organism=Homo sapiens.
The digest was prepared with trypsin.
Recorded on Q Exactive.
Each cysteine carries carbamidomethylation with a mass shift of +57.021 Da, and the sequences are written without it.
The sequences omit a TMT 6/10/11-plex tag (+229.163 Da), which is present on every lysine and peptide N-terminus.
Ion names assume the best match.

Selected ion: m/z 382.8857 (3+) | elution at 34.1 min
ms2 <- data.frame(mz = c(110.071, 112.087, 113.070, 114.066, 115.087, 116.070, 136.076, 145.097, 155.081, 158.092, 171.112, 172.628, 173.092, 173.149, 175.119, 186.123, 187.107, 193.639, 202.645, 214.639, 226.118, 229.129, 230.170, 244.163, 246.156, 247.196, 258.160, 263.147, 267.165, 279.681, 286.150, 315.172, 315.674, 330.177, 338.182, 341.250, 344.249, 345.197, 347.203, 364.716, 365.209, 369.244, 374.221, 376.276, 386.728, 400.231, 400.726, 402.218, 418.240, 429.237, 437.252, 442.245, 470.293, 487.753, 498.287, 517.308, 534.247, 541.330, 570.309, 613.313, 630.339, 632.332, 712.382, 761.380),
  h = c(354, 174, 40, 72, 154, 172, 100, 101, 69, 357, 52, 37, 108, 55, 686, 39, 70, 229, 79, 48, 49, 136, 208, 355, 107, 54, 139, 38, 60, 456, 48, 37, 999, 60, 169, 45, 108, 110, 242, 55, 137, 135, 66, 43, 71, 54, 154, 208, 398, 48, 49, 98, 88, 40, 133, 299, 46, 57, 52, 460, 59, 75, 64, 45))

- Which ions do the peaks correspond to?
  315.674 = b_3²⁺, 175.119 = y_1, 613.313 = b_3-NH3, 418.240 = y_4, 158.092 = y_1-NH3, 517.308 = y_5, 347.203 = y_3, 193.639 = b_1²⁺, 230.170 = intact tag, 112.087 = imm R-NH3, 400.726 = b_5²⁺, 258.160 = b_2²⁺, 365.209 = b_4²⁺, 229.129 = y_2-NH3, 498.287 = b_2-NH3, 173.092 = int AT, 246.156 = y_2, 145.097 = int AT-CO, 442.245 = b_6-H2O²⁺, 632.332 = y_6, 155.081 = int AT-H2O, 712.382 = b_4-NH3, 330.177 = y_3-NH3, 630.339 = b_3, 400.231 = y_4-H2O, 171.112 = int VA, 761.380 = y_7

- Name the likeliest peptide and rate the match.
  REDVATAR - very high, 99%

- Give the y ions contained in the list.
  y1, y2, y3, y4, y5, y6 and y7.

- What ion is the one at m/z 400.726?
  mz=400.726; ion=b_5²⁺; description=the first 5 residues (REDVA), charge 2+

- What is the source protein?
  RNA-binding protein MEX3A (MEX3A, A1L020), residues 183 to 190.